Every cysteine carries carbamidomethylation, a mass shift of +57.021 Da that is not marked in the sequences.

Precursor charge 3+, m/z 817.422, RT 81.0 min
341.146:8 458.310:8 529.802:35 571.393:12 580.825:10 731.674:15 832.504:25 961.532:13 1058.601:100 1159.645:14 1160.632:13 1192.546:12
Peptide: GVLK(+114.04)DYTGEDVTPENFLAVLR
ID confidence: 90%
PTMs: a diglycine remnant of ubiquitin on K4
Monoisotopic mass: 2449.2489 Da
Matched intensity: 81%
Cleavages seen: 6 of 20
Neutral mass: 2449.244 Da
Residues whose order the peaks leave open: G1-D10, P13-E14, N15-F16, A18-R21
Annotated peaks: 341.15 (internal PEN), 458.31 (y(4)), 529.80 (y(9)(2+)), 571.39 (y(5)), 832.50 (y(7)), 1058.60 (y(9)), 1159.65 (y(10)), 1192.55 (b(10))

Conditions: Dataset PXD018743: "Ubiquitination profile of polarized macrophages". Organism(s): Mus musculus. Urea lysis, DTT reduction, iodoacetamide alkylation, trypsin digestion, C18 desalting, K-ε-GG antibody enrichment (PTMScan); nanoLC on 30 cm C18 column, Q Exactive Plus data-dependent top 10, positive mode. Experimental condition: material: macrophages; treatment: interleukin-4; extract: K-ε-GG ubiquitin remnant peptide enrichment. The protease used was trypsin. Tandem mass spectra were obtained by HCD.